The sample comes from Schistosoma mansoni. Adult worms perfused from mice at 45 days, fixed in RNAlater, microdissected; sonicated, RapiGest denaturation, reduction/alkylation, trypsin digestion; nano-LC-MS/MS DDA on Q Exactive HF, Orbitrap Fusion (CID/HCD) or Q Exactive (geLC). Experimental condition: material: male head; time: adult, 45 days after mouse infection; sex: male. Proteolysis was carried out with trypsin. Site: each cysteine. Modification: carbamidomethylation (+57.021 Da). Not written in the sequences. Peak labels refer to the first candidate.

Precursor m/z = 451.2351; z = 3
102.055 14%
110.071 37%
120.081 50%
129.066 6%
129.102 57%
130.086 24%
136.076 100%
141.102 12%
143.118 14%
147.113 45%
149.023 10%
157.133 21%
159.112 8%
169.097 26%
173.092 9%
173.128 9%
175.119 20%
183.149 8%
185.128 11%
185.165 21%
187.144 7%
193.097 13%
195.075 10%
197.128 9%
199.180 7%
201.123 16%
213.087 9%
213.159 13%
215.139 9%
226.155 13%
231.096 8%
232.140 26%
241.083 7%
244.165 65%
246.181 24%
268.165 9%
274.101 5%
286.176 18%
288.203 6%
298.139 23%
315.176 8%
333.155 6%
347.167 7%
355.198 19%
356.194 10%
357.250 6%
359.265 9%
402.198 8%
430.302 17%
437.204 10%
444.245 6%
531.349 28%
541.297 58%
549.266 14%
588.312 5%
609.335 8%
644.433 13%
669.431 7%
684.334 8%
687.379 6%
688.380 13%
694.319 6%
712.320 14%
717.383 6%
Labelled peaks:
| m/z | ion |
|---|---|
| 136.08 | imm. Y |
| 244.17 | y2 |
| 541.30 | y5 |
| 129.10 | y1-H2O |
| 120.08 | imm. F |
| 147.11 | y1 |
| 130.09 | y1-NH3 |
| 298.14 | internal PAE |
| 355.20 | y3-H2O |
| 549.27 | b5 |
| 102.06 | imm. E |
| 226.16 | y2-H2O |
| 268.17 | internal VPA |
| 402.20 | b4 |
| 694.32 | b6-H2O |
| 444.25 | y4 |
| 274.10 | internal TGD |
Proposed peptide: KTGDFYVPAEPK
Confidence: confident
Modifications: none
Calculated mass: 1350.6820 Da
Intensity explained: 47%
Measured neutral mass: 1350.683 Da
Order taken from the database: K1-D4, Y6-V7, A9-E10